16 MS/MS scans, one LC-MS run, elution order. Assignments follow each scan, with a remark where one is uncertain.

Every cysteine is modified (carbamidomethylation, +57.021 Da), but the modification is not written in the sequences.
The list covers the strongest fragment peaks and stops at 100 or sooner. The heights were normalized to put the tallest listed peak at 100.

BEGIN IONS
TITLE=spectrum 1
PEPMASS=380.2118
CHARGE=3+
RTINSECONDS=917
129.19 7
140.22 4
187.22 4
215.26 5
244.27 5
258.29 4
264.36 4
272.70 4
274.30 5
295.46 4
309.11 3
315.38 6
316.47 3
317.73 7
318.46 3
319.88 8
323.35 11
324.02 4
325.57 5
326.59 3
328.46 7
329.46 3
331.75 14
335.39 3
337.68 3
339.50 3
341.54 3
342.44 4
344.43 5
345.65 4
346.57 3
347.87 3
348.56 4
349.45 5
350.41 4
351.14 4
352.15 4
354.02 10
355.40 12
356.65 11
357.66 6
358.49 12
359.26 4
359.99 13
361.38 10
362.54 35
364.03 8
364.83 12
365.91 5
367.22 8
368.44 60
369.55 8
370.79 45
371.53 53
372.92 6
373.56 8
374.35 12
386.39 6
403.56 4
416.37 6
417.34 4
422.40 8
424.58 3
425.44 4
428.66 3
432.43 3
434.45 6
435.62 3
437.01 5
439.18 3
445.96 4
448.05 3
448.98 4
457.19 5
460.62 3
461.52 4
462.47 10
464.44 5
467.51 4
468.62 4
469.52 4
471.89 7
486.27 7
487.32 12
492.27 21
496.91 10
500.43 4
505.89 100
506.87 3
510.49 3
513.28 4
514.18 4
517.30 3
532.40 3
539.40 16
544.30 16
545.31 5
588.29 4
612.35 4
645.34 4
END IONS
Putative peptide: unassigned
Measured neutral mass: 1137.614 Da

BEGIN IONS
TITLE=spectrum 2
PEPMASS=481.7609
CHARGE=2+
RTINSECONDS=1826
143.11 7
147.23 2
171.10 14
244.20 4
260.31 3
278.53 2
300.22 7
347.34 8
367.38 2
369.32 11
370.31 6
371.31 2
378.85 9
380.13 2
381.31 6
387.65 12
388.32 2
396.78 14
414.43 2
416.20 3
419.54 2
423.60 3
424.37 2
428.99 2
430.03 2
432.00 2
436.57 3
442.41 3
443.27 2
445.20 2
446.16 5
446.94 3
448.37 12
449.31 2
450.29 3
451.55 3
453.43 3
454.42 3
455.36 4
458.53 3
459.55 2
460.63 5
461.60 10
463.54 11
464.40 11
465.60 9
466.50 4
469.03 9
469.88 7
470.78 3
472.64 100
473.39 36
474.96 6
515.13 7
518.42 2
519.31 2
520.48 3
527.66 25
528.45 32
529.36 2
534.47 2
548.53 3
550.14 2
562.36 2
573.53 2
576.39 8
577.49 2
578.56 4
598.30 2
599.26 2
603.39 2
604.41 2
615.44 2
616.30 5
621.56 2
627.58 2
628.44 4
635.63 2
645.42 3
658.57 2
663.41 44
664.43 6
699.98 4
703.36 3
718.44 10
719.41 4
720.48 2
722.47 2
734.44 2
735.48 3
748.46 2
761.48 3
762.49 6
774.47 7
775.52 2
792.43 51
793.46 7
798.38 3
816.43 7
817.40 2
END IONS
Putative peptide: TVVSTGAAEK (low, 60%)
Measured neutral mass: 961.507 Da
Peak identities: 472.64: precursor-H2O++, 663.41: y7+, 369.32: b4-H2O+, 347.34: y3+, 576.39: y6+, 300.22: b3+, 816.43: b9+, 762.49: y8+, 664.43: y7+ isotope, 645.42: y7-H2O+, 147.23: y1+, 817.40: b9+ isotope, 577.49: y6+ isotope

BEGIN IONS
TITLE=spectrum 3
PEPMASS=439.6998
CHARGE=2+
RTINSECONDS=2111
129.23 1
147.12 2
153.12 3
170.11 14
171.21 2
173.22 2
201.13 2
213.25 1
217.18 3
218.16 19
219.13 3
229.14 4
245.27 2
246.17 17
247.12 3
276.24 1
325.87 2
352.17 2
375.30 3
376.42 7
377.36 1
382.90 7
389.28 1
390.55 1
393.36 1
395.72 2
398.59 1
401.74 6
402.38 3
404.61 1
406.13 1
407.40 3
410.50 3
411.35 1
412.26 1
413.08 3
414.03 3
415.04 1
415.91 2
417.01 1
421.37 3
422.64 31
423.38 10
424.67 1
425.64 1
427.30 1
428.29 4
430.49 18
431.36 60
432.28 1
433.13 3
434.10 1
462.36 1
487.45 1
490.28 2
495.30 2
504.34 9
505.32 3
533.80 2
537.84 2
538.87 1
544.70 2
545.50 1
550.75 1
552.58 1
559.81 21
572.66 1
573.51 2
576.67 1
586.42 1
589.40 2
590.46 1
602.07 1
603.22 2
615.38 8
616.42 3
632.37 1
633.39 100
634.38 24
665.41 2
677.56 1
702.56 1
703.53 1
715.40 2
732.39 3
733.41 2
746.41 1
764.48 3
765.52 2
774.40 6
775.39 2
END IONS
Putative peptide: NMEDLEK (fairly high, 85%)
Modifications: none
Precursor mass error: -0.1 ppm
Measured neutral mass: 877.385 Da
Peak identities: 633.39: y5+, 634.38: y5+ isotope, 218.16: a2+, 430.49: precursor-H2O++, 246.17: b2+, 504.34: y4+, 615.38: y5-H2O+, 382.90: y6++, 229.14: b2-NH3+, 764.48: y6+, 505.32: y4+ isotope, 732.39: b6+, 375.30: b3+, 715.40: b6-NH3+, 603.22: b5+, 765.52: y6+ isotope

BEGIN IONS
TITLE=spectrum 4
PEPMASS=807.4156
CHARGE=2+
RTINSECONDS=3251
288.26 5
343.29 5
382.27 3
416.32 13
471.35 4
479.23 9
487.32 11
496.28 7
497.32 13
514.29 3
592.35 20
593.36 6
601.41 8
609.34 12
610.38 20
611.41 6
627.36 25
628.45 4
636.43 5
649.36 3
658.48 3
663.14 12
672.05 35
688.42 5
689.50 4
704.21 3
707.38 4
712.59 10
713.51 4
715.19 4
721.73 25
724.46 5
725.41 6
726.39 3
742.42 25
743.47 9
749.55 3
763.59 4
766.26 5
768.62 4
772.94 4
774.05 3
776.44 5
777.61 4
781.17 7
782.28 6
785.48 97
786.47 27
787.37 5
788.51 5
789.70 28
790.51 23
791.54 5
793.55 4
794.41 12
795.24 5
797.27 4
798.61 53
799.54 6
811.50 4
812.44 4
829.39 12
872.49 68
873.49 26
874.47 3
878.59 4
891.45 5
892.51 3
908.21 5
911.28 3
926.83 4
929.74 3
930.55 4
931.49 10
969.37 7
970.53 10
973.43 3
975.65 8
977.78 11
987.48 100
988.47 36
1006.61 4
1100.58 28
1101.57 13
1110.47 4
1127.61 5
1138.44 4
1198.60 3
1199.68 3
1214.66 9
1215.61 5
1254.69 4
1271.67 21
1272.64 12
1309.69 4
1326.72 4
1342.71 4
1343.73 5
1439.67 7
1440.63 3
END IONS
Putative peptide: no confident match
Measured neutral mass: 1612.817 Da

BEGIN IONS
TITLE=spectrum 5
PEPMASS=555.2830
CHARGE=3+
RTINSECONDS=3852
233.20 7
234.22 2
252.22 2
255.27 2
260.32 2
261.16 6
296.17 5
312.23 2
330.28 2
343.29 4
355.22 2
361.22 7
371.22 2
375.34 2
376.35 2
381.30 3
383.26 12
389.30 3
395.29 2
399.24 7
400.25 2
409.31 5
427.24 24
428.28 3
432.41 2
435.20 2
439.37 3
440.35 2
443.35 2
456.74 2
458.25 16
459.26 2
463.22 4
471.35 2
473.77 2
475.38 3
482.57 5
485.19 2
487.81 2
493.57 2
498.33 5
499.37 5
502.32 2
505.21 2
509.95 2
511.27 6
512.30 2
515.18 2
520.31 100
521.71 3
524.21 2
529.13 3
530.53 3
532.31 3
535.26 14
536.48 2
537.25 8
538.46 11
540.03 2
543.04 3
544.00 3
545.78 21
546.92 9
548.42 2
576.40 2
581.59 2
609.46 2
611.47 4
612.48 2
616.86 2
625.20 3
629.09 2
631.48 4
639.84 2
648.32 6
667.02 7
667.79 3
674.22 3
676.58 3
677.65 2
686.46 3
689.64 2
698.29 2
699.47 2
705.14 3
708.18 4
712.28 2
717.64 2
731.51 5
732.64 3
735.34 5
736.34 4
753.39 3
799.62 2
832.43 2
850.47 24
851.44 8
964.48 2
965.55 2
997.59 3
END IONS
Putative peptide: unidentified
Measured neutral mass: 1662.827 Da

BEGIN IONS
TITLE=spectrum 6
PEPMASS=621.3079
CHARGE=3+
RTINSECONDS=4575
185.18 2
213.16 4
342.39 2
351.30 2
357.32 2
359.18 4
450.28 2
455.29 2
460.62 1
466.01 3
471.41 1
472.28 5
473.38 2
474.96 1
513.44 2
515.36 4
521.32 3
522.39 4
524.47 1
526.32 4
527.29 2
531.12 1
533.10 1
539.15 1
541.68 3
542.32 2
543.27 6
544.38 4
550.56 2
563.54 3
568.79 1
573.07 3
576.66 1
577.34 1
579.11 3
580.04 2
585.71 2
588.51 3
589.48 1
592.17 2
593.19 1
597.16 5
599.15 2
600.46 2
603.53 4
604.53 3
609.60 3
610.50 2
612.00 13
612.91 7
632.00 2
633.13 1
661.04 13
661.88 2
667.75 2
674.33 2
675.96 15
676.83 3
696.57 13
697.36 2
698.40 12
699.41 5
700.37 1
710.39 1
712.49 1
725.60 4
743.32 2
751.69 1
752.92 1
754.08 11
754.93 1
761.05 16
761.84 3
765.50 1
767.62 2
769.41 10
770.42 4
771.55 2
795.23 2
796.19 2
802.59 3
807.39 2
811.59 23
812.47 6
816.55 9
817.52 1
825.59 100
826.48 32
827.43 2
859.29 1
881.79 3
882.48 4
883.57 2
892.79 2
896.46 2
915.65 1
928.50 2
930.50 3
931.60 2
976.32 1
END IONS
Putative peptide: no confident match
Measured neutral mass: 1860.902 Da

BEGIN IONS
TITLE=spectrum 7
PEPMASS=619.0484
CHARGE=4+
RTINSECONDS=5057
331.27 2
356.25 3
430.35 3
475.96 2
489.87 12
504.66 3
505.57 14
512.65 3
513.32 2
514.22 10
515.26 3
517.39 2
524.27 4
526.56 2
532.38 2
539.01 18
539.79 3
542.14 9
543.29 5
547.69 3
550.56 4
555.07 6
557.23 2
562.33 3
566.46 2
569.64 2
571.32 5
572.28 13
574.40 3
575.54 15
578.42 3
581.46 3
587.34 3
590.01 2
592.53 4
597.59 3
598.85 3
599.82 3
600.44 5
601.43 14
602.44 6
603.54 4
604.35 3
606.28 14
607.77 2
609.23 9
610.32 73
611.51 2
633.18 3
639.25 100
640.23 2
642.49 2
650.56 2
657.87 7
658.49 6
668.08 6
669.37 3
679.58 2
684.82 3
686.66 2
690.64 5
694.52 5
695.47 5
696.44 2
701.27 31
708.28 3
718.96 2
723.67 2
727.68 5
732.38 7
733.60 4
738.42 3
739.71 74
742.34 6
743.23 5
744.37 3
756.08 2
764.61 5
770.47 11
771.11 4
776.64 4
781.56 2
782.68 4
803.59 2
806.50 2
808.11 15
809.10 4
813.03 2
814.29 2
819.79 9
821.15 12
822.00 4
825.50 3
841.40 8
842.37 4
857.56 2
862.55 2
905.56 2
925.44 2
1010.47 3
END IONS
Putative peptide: no confident match
Measured neutral mass: 2472.164 Da

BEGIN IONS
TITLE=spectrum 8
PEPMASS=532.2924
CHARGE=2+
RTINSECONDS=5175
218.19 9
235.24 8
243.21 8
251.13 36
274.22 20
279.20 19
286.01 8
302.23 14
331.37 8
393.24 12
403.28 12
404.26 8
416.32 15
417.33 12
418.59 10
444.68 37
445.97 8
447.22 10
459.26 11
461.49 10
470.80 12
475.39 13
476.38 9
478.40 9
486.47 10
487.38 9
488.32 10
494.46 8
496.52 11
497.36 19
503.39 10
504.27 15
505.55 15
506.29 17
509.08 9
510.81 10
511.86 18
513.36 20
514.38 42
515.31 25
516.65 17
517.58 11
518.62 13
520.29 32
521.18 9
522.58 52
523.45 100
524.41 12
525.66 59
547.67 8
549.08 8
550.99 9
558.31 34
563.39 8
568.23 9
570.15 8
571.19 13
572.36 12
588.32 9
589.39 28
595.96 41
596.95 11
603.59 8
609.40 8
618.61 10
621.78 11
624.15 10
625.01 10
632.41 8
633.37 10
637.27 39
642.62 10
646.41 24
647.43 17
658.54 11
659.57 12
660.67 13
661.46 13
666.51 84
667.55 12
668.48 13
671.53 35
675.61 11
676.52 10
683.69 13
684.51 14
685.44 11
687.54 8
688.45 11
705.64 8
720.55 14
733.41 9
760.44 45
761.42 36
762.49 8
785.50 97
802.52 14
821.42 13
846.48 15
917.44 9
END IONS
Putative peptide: DYNINLIAK (fairly high, 90%)
Modifications: none
Precursor mass error: -0.7 ppm
Measured neutral mass: 1062.570 Da
Peak identities: 523.45: precursor-H2O++, 785.50: y7+, 444.68: y4+, 251.13: a2+, 671.53: y6+, 558.31: y5+, 279.20: b2+, 506.29: b4+, 846.48: b7+, 393.24: b3+, 488.32: b4-H2O+, 218.19: y2+, 917.44: b8+, 733.41: b6+, 331.37: y3+

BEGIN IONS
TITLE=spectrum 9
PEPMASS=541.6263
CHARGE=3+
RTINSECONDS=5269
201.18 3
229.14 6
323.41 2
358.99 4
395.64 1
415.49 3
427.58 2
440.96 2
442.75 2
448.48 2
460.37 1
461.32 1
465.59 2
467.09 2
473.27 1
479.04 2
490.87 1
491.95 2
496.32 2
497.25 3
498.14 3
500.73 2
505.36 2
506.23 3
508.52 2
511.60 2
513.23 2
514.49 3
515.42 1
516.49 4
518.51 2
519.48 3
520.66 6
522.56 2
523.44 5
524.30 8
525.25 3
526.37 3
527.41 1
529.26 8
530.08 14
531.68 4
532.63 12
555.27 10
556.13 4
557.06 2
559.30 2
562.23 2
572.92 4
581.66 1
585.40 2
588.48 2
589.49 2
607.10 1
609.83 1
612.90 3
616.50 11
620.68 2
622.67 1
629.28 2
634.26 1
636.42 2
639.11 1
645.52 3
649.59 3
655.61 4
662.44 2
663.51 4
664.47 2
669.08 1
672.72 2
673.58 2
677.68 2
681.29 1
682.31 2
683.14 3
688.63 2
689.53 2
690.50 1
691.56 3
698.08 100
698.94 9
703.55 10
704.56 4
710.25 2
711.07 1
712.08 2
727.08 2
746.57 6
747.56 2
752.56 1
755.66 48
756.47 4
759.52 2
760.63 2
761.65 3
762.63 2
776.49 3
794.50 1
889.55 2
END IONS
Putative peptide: IDYSLLQKDVETAK (fairly high, 90%)
Modifications: none
Precursor mass error: +0.5 ppm
Measured neutral mass: 1621.857 Da
Peak identities: 698.08: y12++, 755.66: y13++, 616.50: y11++, 703.55: b12++, 229.14: b2+, 516.49: y9++, 572.92: y10++

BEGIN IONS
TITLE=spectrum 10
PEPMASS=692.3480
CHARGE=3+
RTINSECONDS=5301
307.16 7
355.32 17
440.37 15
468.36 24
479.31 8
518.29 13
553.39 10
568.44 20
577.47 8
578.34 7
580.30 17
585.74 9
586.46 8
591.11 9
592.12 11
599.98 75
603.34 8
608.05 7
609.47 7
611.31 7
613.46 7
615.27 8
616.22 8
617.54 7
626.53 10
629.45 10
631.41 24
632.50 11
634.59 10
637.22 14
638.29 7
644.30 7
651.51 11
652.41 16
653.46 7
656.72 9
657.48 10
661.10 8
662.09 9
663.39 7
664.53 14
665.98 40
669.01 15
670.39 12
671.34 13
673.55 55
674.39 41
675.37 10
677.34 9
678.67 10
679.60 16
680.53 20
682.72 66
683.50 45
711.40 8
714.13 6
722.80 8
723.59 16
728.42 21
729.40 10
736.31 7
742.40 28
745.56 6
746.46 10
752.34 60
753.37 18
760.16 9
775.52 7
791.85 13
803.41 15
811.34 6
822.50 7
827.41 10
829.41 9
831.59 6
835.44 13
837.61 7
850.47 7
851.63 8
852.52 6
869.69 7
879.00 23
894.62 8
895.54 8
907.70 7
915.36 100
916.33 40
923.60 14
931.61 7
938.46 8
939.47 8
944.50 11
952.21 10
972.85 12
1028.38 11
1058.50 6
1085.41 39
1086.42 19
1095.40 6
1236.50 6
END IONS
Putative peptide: unassigned
Measured neutral mass: 2074.022 Da

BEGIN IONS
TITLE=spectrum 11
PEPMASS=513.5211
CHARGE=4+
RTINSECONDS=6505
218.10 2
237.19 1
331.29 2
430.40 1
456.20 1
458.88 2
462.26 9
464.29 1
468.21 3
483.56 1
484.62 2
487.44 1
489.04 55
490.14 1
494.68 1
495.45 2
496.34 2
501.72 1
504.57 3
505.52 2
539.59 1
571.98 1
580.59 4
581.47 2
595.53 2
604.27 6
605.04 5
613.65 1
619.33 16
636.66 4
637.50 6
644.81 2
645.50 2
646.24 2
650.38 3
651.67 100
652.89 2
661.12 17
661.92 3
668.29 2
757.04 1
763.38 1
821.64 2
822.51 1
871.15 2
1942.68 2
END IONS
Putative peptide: VPNVEELKIHELGEWMK (high, 98%)
Modifications: none
Precursor mass error: -0.2 ppm
Measured neutral mass: 2050.055 Da
Peak identities: 651.67: y16+++, 619.33: y15+++, 462.26: y11+++ or b12-H2O+++, 580.59: b10++, 468.21: b12+++, 821.64: y13++

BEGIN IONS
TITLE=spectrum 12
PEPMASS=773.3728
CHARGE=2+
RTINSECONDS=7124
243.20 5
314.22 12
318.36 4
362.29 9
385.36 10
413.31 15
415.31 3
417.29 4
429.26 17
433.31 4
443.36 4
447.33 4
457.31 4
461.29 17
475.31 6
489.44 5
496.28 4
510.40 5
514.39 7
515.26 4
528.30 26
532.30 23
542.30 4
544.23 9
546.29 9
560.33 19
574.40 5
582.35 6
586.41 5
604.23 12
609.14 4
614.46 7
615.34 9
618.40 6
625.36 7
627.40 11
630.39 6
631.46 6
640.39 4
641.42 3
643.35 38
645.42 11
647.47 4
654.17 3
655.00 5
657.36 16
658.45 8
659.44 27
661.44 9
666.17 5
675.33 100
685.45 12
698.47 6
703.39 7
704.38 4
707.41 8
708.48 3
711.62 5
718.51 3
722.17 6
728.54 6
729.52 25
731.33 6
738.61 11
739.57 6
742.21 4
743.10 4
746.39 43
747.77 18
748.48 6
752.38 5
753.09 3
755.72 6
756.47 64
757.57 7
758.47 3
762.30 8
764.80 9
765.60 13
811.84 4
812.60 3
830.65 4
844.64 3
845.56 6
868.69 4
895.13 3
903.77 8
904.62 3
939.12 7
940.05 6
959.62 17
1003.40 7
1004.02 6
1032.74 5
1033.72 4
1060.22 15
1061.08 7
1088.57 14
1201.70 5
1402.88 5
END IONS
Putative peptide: unidentified
Measured neutral mass: 1544.731 Da

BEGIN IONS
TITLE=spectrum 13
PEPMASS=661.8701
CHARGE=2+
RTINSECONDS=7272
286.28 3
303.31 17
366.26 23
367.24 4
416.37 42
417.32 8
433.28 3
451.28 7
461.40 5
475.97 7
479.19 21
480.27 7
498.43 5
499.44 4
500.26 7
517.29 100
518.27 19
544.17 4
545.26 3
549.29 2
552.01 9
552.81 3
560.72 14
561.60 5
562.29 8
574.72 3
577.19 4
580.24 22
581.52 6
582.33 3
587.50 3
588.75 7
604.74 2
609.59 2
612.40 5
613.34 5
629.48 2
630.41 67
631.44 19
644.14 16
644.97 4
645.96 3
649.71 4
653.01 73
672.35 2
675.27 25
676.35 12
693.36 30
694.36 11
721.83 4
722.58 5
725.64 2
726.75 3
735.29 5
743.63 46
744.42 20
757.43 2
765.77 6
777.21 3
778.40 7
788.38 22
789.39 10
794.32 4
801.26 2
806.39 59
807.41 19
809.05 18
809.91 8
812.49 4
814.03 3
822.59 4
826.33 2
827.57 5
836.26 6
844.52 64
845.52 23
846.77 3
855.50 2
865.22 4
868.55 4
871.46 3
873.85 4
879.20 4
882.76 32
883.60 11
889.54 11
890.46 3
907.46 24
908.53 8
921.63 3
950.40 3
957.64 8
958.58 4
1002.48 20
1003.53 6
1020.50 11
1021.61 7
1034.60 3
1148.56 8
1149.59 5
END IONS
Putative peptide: unknown
Measured neutral mass: 1321.726 Da

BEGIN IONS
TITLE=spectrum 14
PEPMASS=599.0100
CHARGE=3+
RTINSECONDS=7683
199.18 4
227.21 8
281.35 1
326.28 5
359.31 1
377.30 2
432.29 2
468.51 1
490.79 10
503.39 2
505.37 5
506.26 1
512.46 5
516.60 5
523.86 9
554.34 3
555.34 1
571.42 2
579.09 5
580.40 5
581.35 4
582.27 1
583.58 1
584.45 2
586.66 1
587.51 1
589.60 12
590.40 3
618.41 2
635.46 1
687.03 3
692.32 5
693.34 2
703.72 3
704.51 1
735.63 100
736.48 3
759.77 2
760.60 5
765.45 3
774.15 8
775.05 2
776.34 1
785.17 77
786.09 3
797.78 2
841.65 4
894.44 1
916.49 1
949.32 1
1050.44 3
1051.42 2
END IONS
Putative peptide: not identified
Measured neutral mass: 1794.008 Da

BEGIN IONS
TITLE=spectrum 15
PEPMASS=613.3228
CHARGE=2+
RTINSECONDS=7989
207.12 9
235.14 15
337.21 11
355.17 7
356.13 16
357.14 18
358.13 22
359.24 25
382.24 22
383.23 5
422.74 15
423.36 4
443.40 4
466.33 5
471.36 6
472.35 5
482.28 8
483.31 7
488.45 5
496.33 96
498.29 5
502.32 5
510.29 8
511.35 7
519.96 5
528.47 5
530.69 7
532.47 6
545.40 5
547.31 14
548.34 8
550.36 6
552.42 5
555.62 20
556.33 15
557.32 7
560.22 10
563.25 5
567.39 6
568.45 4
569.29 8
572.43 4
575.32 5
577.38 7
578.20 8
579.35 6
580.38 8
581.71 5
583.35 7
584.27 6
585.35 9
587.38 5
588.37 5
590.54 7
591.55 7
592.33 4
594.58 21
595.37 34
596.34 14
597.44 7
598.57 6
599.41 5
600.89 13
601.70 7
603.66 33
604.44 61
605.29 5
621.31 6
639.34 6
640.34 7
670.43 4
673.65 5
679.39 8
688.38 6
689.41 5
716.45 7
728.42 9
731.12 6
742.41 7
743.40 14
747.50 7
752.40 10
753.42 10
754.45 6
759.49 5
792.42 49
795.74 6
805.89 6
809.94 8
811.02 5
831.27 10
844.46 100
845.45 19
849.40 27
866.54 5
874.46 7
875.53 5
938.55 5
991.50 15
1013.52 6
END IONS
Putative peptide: no peptide assigned
Measured neutral mass: 1224.631 Da

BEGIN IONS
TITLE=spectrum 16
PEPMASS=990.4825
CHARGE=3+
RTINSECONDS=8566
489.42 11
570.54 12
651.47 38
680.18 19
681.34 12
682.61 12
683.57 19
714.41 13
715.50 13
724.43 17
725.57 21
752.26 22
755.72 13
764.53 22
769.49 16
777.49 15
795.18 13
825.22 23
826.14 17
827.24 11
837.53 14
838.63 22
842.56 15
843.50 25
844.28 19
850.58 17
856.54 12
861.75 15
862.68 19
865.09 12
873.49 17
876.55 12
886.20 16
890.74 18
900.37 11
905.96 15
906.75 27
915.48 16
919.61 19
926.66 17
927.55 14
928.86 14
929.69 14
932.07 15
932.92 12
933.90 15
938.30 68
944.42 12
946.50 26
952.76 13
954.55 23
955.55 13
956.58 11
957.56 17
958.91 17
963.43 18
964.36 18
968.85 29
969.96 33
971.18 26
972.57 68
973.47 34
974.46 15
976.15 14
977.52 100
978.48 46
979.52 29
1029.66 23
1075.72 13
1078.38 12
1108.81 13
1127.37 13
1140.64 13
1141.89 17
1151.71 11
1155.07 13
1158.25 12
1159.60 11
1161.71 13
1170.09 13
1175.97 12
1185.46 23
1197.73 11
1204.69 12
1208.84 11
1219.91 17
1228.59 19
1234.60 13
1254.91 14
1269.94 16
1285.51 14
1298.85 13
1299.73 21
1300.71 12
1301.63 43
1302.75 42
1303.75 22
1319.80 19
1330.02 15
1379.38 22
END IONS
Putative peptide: unassigned
Measured neutral mass: 2968.426 Da

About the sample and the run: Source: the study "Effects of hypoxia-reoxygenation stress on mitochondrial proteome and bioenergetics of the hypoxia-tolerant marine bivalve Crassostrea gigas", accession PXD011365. Taxonomy: Magallana gigas. The study asks how hypoxia-reoxygenation stress changes mitochondrial function and the mitochondrial proteome and phosphoproteome of the hypoxia-tolerant Pacific oyster. Gill mitochondria from oysters exposed to normoxia (control), 24 h hypoxia, or hypoxia followed by 1 h reoxygenation were analysed. Total mitochondrial proteome (n=3 per condition) and phosphoprotein-enriched fractions (n=5 per condition) were measured. Conditions of this sample: material: gill mitochondria; extract: phosphoprotein-enriched mitochondrial proteins. Digestion was done with trypsin. Which fragmentation method? CID. Expect fragment mass errors of up to 0.5 m/z.